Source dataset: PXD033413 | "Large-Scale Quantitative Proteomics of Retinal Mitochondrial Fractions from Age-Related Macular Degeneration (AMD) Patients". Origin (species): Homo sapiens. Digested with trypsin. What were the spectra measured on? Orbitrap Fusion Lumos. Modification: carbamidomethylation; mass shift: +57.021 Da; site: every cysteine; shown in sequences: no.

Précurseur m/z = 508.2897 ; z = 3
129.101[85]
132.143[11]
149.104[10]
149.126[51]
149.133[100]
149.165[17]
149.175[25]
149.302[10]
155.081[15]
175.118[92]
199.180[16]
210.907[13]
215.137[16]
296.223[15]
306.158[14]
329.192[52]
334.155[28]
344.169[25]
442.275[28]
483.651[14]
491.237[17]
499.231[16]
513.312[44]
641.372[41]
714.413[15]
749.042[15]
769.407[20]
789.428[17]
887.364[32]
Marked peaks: [(175.12, "y1"), (329.19, "y3"), (513.31, "y5"), (641.37, "y6"), (442.28, "y4"), (769.41, "b8"), (215.14, "a2")]
Putative peptide: ELLLDGGALQALGPR (good, 90%)
Calculated monoisotopic mass: 1521.8515 Da | Error: -2.8 ppm | Share of listed intensity explained: 34% | Bond coverage: 6 of 14 | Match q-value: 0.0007 | Taxon: Homo sapiens | Neutral mass: 1521.847 Da | Order taken from the database: E1-A8, G13-P14